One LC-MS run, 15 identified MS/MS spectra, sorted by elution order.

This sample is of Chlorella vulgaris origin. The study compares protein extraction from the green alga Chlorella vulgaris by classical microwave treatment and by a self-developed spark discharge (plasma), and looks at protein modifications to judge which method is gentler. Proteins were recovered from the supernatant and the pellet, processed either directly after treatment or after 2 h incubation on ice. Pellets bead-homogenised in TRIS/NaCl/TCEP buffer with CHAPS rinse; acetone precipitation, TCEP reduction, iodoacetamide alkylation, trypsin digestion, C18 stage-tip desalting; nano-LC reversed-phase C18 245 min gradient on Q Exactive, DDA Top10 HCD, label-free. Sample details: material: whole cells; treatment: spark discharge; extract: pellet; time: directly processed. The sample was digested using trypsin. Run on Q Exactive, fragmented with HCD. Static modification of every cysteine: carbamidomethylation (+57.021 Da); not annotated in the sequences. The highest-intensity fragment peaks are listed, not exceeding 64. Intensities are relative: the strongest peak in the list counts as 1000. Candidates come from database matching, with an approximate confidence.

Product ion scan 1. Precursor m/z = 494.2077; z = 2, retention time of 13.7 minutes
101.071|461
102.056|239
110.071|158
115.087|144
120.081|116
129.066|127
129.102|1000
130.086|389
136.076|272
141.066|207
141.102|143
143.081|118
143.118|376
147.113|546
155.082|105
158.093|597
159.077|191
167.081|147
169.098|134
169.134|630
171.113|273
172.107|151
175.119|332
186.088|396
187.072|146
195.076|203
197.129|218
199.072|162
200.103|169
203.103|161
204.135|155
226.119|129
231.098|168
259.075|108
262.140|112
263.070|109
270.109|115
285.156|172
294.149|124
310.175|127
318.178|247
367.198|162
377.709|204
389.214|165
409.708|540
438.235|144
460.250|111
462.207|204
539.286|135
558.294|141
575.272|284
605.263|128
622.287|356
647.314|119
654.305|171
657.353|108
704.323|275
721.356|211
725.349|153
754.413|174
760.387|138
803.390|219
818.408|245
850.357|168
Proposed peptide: M(+15.99)DADTAGYK, 99%
Elemental formula: C40H62N10O17S | Bonds covered: 7 of 8 | Protein's organism: Chlorella vulgaris | Order taken from the database: M1-D2
Annotation: [(147.11, "y(1)"), (310.18, "y(2)"), (367.20, "y(3)"), (438.24, "y(4)"), (539.29, "y(5)"), (654.31, "y(6)"), (725.35, "y(7)"), (263.07, "b(2)"), (129.10, "y(1)-H2O"), (130.09, "y(1)-NH3"), (199.07, "b(2)-CH4SO"), (270.11, "b(3)-CH4SO"), (462.21, "prec-CH4SO++"), (136.08, "Imm-Y")]

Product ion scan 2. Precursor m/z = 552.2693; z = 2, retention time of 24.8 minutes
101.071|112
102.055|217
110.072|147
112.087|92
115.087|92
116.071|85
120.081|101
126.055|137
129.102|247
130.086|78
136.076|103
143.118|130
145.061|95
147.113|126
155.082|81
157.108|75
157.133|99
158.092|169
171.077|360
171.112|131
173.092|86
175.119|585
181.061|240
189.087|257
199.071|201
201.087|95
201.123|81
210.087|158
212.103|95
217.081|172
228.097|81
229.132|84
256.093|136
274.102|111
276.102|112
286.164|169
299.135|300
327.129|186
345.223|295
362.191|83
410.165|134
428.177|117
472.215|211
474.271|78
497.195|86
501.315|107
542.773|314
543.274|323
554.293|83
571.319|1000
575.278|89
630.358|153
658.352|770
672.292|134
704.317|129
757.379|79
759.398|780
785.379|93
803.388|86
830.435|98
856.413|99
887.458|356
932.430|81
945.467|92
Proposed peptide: ESGATSPEGLR, 99%
Elemental formula: C44H74N14O19 | Bonds covered: 8 of 10 | Protein's organism: Chlorella vulgaris | Order taken from the database: E1-S2, G9-L10
Annotation: [(175.12, "y(1)"), (345.22, "y(3)"), (474.27, "y(4)"), (571.32, "y(5)"), (286.16, "y(5)++"), (658.35, "y(6)"), (759.40, "y(7)"), (830.44, "y(8)"), (887.46, "y(9)"), (217.08, "b(2)"), (274.10, "b(3)"), (157.11, "y(1)-H2O"), (158.09, "y(1)-NH3"), (554.29, "y(5)-NH3"), (199.07, "b(2)-H2O"), (256.09, "b(3)-H2O"), (327.13, "b(4)-H2O"), (428.18, "b(5)-H2O"), (102.06, "a(1)"), (189.09, "a(2)"), (143.12, "internal-GL-CO"), (145.06, "internal-SG"), (155.08, "internal-AT-H2O"), (171.11, "internal-GL"), (173.09, "internal-AT"), (112.09, "Imm-R-NH3")]
Probable second peptide in the scan: RAEDEAIAAR [z=2] - b(4) 472.22, y(5) 501.32, y(6) 630.36, b(6) 672.29, b(7) 785.38, b(8) 856.41, y(9) 945.47

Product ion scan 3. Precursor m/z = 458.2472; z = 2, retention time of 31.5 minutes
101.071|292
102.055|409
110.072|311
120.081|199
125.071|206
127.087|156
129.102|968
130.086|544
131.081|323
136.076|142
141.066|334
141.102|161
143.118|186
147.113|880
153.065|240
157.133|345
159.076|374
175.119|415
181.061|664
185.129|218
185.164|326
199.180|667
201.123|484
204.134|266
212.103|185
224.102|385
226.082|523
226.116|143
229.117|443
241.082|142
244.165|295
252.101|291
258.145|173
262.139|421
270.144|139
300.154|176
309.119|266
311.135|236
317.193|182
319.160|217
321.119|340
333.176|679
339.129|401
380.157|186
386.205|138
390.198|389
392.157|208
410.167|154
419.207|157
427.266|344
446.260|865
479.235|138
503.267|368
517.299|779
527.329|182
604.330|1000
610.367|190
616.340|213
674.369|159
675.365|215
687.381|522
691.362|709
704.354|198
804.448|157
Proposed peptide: VEALADAAR, 90%
Elemental formula: C38H66N12O14 | Bonds covered: 4 of 8 | Protein's organism: Chlorella vulgaris | Order taken from the database: V1-E2, L4-D6
Annotation: [(175.12, "y(1)"), (317.19, "y(3)"), (616.34, "y(6)"), (687.38, "y(7)"), (229.12, "b(2)"), (300.15, "b(3)"), (201.12, "a(2)"), (102.06, "Imm-E")]

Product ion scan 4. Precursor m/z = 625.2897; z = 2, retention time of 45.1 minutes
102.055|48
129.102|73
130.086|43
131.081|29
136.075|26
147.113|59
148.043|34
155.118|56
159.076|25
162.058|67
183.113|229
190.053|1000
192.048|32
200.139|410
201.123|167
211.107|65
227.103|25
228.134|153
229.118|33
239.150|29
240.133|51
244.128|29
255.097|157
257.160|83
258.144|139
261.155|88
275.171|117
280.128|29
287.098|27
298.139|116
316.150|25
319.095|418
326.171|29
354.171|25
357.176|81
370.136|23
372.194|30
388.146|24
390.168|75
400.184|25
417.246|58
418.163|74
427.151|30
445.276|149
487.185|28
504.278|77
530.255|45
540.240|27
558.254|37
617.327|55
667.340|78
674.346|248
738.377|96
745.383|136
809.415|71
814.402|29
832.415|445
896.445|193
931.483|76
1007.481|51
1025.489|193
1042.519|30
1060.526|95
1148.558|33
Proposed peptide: (+42.01)-M(+15.99)EVSAGGDGIQK, 99%
Elemental formula: C50H84N14O21S | Bonds covered: 9 of 11 | Protein's organism: Chlorella vulgaris | Order taken from the database: G7-D8, G9-I10
Annotation: [(147.11, "y(1)"), (275.17, "y(2)"), (445.28, "y(4)"), (617.33, "y(6)"), (674.35, "y(7)"), (745.38, "y(8)"), (832.42, "y(9)"), (931.48, "y(10)"), (1060.53, "y(11)"), (190.05, "b(1)"), (319.10, "b(2)"), (418.16, "b(3)"), (129.10, "y(1)-H2O"), (130.09, "y(1)-NH3"), (257.16, "y(2)-H2O"), (258.14, "y(2)-NH3"), (814.40, "y(9)-H2O"), (1042.52, "y(11)-H2O"), (255.10, "b(2)-CH4SO"), (487.19, "b(4)-H2O"), (162.06, "a(1)"), (390.17, "a(3)"), (131.08, "internal-SA-CO"), (159.08, "internal-SA"), (201.12, "internal-EV-CO"), (211.11, "internal-EV-H2O"), (229.12, "internal-EV"), (287.10, "internal-GGDG"), (298.14, "internal-EVS-H2O"), (316.15, "internal-EVS"), (102.06, "Imm-E")]

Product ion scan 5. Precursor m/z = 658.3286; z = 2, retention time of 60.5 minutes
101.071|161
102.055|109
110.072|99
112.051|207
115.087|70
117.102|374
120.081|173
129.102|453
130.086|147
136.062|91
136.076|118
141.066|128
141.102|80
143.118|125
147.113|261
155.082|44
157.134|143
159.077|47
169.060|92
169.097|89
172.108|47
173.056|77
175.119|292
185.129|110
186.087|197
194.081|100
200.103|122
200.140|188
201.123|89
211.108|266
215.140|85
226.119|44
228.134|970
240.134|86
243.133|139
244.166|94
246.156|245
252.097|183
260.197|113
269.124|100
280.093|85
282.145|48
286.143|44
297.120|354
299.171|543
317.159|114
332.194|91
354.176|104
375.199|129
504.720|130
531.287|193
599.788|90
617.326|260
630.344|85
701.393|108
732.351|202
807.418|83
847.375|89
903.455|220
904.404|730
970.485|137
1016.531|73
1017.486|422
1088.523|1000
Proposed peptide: VQALGDDLEEAR, 99%
Elemental formula: C54H90N16O22 | Bonds covered: 9 of 11 | Protein's organism: Chlorella vulgaris | Order taken from the database: V1-Q2, L8-E9
Annotation: [(175.12, "y(1)"), (246.16, "y(2)"), (375.20, "y(3)"), (617.33, "y(5)"), (732.35, "y(6)"), (847.38, "y(7)"), (904.40, "y(8)"), (1017.49, "y(9)"), (1088.52, "y(10)"), (228.13, "b(2)"), (299.17, "b(3)"), (599.79, "y(11)-H2O++"), (211.11, "b(2)-NH3"), (282.15, "b(3)-NH3"), (200.14, "a(2)"), (157.13, "internal-AL-CO"), (172.11, "internal-QA-CO"), (173.06, "internal-GD"), (185.13, "internal-AL"), (200.10, "internal-QA"), (215.14, "internal-LE-CO"), (243.13, "internal-LE"), (101.07, "Imm-Q"), (102.06, "Imm-E")]

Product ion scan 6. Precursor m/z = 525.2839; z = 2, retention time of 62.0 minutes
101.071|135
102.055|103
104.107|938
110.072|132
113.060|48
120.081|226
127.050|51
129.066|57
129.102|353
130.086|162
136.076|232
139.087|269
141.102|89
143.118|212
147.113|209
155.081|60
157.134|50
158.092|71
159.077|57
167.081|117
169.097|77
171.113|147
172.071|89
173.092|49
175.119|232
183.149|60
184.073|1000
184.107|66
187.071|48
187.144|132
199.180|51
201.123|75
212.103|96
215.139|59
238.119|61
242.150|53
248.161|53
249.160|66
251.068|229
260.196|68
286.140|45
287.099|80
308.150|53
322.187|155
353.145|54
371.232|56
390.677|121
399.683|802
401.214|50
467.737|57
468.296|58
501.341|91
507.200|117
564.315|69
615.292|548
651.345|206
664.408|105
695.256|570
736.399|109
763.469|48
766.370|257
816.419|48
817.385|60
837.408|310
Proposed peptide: NGDVYLQLK, 90%
Elemental formula: C47H76N12O15 | Bonds covered: 6 of 8 | Protein's organism: Chlorella vulgaris | Order taken from the database: N1-G2, L6-Q7
Annotation: [(147.11, "y(1)"), (260.20, "y(2)"), (501.34, "y(4)"), (664.41, "y(5)"), (763.47, "y(6)"), (172.07, "b(2)"), (287.10, "b(3)"), (129.10, "y(1)-H2O"), (130.09, "y(1)-NH3"), (371.23, "y(3)-NH3"), (101.07, "Imm-Q"), (136.08, "Imm-Y")]

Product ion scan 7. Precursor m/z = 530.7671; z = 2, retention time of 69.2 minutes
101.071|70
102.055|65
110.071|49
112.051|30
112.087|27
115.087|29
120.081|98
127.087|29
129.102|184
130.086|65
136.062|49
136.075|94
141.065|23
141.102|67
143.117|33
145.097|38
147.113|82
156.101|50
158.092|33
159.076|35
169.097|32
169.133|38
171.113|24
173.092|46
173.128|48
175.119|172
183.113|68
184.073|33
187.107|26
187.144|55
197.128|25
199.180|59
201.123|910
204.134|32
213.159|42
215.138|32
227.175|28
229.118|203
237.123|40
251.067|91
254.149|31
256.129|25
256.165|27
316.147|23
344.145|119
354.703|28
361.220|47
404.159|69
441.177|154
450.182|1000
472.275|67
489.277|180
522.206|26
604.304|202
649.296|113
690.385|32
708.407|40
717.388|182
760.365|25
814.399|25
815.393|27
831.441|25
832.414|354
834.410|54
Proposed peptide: DLDLDQSVR, 99%
Elemental formula: C43H73N13O18 | Bonds covered: 6 of 8 | Protein's organism: Chlorella vulgaris | Order taken from the database: D1-L2, S7-V8
Annotation: [(175.12, "y(1)"), (361.22, "y(3)"), (489.28, "y(4)"), (604.30, "y(5)"), (717.39, "y(6)"), (832.41, "y(7)"), (229.12, "b(2)"), (344.15, "b(3)"), (158.09, "y(1)-NH3"), (814.40, "y(7)-H2O"), (815.39, "y(7)-NH3"), (201.12, "a(2)"), (316.15, "a(3)"), (169.10, "internal-SV-H2O"), (187.11, "internal-SV"), (101.07, "Imm-Q"), (112.09, "Imm-R-NH3")]

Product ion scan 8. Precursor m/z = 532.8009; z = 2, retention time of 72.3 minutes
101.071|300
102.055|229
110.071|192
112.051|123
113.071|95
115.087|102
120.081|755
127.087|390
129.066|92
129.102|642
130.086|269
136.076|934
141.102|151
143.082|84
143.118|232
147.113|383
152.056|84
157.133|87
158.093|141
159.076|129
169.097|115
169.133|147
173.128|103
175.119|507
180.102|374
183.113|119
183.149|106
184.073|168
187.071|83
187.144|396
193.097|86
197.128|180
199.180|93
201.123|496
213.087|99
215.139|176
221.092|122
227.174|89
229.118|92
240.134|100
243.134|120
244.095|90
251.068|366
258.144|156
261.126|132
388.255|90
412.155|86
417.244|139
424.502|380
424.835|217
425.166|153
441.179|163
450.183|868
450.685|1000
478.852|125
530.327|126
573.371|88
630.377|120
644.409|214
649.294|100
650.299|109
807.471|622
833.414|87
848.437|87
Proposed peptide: YGTLLELQK, 90%
Elemental formula: C49H81N11O15 | Bonds covered: 4 of 8 | Protein's organism: Chlorella vulgaris | Order taken from the database: Y1-G2, T3-L4, L5-E6, L7-Q8
Annotation: [(147.11, "y(1)"), (388.26, "y(3)"), (630.38, "y(5)"), (221.09, "b(2)"), (129.10, "y(1)-H2O"), (130.09, "y(1)-NH3"), (258.14, "y(2)-NH3"), (193.10, "a(2)"), (101.07, "Imm-Q"), (102.06, "Imm-E"), (136.08, "Imm-Y")]

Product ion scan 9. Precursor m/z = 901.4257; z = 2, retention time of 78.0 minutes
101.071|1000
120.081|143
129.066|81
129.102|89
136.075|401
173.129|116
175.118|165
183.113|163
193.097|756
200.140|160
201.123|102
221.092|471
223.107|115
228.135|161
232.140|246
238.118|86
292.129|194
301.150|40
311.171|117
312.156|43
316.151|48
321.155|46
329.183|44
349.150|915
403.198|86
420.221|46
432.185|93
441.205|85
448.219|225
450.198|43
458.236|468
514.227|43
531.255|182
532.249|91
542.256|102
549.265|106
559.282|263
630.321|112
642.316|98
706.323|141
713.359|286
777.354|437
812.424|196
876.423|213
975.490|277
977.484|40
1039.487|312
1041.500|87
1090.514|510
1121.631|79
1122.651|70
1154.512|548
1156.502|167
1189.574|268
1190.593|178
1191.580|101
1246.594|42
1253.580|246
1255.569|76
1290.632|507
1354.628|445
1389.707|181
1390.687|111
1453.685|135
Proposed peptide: GYQVTVDYVAM(+15.99)TPEGR, 99%
Elemental formula: C78H120N20O27S | Bonds covered: 13 of 15 | Protein's organism: Chlorella vulgaris | Order taken from the database: G1-Y2, P13-E14
Annotation: [(175.12, "y(1)"), (232.14, "y(2)"), (458.24, "y(4)"), (559.28, "y(5)"), (706.32, "y(6)"), (777.35, "y(7)"), (876.42, "y(8)"), (1039.49, "y(9)"), (1154.51, "y(10)"), (1253.58, "y(11)"), (1354.63, "y(12)"), (1453.69, "y(13)"), (221.09, "b(2)"), (349.15, "b(3)"), (448.22, "b(4)"), (549.27, "b(5)"), (441.21, "y(4)-NH3"), (542.26, "y(5)-NH3"), (642.32, "y(6)-CH4SO"), (713.36, "y(7)-CH4SO"), (812.42, "y(8)-CH4SO"), (975.49, "y(9)-CH4SO"), (1090.51, "y(10)-CH4SO"), (1189.57, "y(11)-CH4SO"), (1290.63, "y(12)-CH4SO"), (531.26, "b(5)-H2O"), (630.32, "b(6)-H2O"), (193.10, "a(2)"), (321.16, "a(3)"), (420.22, "a(4)"), (173.13, "internal-VT-CO"), (183.11, "internal-VT-H2O"), (200.14, "internal-QV-CO"), (201.12, "internal-VT"), (228.14, "internal-QV"), (292.13, "internal-YQ"), (311.17, "internal-QVT-H2O"), (316.15, "internal-TVD"), (329.18, "internal-QVT"), (101.07, "Imm-Q"), (136.08, "Imm-Y")]

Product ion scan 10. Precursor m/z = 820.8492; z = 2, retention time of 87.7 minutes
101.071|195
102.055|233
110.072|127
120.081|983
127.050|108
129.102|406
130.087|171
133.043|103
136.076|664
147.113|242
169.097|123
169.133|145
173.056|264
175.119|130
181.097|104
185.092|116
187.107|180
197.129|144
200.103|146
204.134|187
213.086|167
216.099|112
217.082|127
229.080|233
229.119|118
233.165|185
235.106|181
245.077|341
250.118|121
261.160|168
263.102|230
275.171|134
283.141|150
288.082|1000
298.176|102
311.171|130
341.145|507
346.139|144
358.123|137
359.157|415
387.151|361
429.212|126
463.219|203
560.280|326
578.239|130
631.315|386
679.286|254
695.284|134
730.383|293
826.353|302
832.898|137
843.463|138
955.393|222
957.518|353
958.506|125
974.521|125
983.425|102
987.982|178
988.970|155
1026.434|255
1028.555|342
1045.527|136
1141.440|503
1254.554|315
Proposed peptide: GDDVIDAEFTDSNDK, 99%
Elemental formula: C67H101N17O31 | Bonds covered: 10 of 14 | Protein's organism: Chlorella vulgaris | Order taken from the database: G1-D2, I5-D6, S12-D14
Annotation: [(147.11, "y(1)"), (463.22, "y(4)"), (578.24, "y(5)"), (679.29, "y(6)"), (826.35, "y(7)"), (955.39, "y(8)"), (1026.43, "y(9)"), (1254.55, "y(11)"), (173.06, "b(2)"), (288.08, "b(3)"), (387.15, "b(4)"), (129.10, "y(1)-H2O"), (130.09, "y(1)-NH3"), (359.16, "y(3)-NH3"), (102.06, "Imm-E"), (120.08, "Imm-F")]

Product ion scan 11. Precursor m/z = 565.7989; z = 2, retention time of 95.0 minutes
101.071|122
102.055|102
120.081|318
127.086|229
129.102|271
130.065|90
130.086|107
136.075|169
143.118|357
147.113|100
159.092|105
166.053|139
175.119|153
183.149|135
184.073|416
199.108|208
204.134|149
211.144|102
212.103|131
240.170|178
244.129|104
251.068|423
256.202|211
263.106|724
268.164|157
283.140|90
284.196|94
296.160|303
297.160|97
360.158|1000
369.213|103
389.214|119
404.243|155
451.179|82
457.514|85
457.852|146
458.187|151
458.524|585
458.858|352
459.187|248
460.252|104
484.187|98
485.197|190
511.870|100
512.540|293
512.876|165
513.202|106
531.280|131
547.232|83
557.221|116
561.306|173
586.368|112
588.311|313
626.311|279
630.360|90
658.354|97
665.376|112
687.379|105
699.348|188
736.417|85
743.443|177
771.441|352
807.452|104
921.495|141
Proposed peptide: KDGFLPLPPM(+15.99), 99%
Elemental formula: C53H83N11O14S | Bonds covered: 6 of 9 | Protein's organism: Chlorella vulgaris | Order taken from the database: K1-D2, G3-L5
Annotation: [(166.05, "y(1)"), (263.11, "y(2)"), (360.16, "y(3)"), (244.13, "b(2)"), (561.31, "b(5)"), (658.35, "b(6)"), (771.44, "b(7)"), (102.06, "y(1)-CH4SO"), (199.11, "y(2)-CH4SO"), (296.16, "y(3)-CH4SO"), (283.14, "b(3)-H2O"), (630.36, "a(6)"), (743.44, "a(7)"), (120.08, "Imm-F")]

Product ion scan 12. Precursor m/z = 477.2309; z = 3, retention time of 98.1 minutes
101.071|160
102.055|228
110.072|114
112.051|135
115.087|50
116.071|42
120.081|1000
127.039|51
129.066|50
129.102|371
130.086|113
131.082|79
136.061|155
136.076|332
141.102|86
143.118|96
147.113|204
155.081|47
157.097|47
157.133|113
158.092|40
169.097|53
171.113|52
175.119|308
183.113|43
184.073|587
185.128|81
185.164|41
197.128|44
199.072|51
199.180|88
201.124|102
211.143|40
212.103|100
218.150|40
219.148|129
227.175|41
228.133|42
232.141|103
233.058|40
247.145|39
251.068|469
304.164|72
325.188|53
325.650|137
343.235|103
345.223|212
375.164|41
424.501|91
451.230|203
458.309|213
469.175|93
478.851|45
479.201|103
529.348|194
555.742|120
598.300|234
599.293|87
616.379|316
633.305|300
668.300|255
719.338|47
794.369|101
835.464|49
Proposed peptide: YPNLQSEFFER, 98%
Elemental formula: C66H92N16O20 | Bonds covered: 5 of 10 | Protein's organism: Chlorella vulgaris | Order taken from the database: Y1-N3, L4-E7
Annotation: [(175.12, "y(1)"), (304.16, "y(2)"), (451.23, "y(3)"), (598.30, "y(4)"), (375.16, "b(3)"), (158.09, "y(1)-NH3"), (599.29, "b(5)-NH3"), (325.19, "internal-PNL"), (101.07, "Imm-Q"), (102.06, "Imm-E"), (120.08, "Imm-F"), (136.08, "Imm-Y")]

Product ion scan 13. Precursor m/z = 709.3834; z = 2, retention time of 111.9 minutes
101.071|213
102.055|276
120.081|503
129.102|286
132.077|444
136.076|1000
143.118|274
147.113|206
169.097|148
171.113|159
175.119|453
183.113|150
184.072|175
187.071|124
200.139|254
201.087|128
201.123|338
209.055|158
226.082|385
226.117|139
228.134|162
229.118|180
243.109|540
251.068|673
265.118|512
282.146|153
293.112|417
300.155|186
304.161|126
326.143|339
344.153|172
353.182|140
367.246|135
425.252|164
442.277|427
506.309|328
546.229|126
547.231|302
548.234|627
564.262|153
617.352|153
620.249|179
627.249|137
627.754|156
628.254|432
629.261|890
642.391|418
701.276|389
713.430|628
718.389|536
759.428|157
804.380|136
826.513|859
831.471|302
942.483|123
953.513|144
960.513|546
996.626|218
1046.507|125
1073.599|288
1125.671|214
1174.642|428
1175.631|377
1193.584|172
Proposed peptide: YEEGILASIPLGR, 90%
Elemental formula: C64H104N16O20 | Bonds covered: 7 of 12 | Protein's organism: Chlorella vulgaris | Order taken from the database: Y1-E2, G4-I5, S8-I9, P10-G12
Annotation: [(175.12, "y(1)"), (442.28, "y(4)"), (642.39, "y(6)"), (713.43, "y(7)"), (826.51, "y(8)"), (996.63, "y(10)"), (1125.67, "y(11)"), (293.11, "b(2)"), (425.25, "y(4)-NH3"), (265.12, "a(2)"), (282.15, "internal-EGI-H2O"), (300.16, "internal-EGI"), (102.06, "Imm-E"), (136.08, "Imm-Y")]
Probable second peptide in the scan: NQTIELPDFALR [z=2] - b(2) 243.11, y(4) 506.31, y(6) 718.39, y(7) 831.47, y(8) 960.51, y(9) 1073.60, y(10) 1174.64

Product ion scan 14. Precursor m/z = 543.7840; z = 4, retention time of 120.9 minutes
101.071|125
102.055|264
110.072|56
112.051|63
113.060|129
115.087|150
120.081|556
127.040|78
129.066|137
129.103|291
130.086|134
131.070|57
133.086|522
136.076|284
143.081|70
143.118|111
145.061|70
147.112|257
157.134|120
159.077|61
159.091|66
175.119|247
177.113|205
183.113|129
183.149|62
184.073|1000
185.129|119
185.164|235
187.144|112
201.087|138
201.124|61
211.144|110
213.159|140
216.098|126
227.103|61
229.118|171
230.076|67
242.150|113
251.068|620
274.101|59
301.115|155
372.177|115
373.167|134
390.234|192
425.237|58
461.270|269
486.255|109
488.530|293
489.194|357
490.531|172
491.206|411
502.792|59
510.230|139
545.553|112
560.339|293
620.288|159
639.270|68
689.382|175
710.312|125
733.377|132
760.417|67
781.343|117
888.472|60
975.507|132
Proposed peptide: VLDSAVGAANDAISGAAEVAGSVK, 90%
Elemental formula: C91H154N26O35 | Bonds covered: 10 of 23 | Protein's organism: Chlorella vulgaris | Order taken from the database: V1-L2, D3-A5, V6-I13, G15-A16, G21-V23
Annotation: [(147.11, "y(1)"), (390.23, "y(4)"), (461.27, "y(5)"), (560.34, "y(6)"), (689.38, "y(7)"), (760.42, "y(8)"), (888.47, "y(10)"), (975.51, "y(11)"), (213.16, "b(2)"), (486.26, "b(5)"), (129.10, "y(1)-H2O"), (130.09, "y(1)-NH3"), (185.16, "a(2)"), (102.06, "Imm-E")]

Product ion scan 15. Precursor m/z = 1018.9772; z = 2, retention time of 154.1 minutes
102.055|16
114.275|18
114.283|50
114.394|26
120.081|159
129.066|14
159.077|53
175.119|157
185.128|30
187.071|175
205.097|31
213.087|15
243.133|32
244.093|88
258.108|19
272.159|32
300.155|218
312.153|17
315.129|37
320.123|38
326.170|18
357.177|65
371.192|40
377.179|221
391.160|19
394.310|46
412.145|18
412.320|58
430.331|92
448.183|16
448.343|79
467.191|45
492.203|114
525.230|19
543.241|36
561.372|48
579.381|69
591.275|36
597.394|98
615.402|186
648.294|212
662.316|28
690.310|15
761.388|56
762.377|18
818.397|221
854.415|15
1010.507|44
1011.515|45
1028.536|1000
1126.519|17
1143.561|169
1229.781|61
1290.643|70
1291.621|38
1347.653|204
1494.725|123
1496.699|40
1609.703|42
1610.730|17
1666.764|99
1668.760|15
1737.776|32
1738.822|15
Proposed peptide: GELAGDFGFDPLGLGVDSDR, 99%
Elemental formula: C89H133N23O32 | Bonds covered: 15 of 19 | Protein's organism: Chlorella vulgaris | Order taken from the database: G1-E2, G5-D6, P11-L12, S18-D19
Annotation: [(175.12, "y(1)"), (377.18, "y(3)"), (492.20, "y(4)"), (591.28, "y(5)"), (648.29, "y(6)"), (761.39, "y(7)"), (818.40, "y(8)"), (1028.54, "y(10)"), (1143.56, "y(11)"), (1290.64, "y(12)"), (1347.65, "y(13)"), (1494.73, "y(14)"), (1666.76, "y(16)"), (187.07, "b(2)"), (300.16, "b(3)"), (371.19, "b(4)"), (543.24, "b(6)"), (690.31, "b(7)"), (1011.52, "y(10)-NH3"), (525.23, "b(6)-H2O"), (159.08, "a(2)"), (272.16, "a(3)"), (662.32, "a(7)"), (129.07, "internal-AG"), (185.13, "internal-LA"), (205.10, "internal-FG"), (213.09, "internal-DP"), (243.13, "internal-EL"), (244.09, "internal-AGD"), (320.12, "internal-GDF"), (326.17, "internal-DPL"), (357.18, "internal-LAGD"), (391.16, "internal-AGDF"), (467.19, "internal-DFGF"), (102.06, "Imm-E"), (120.08, "Imm-F")]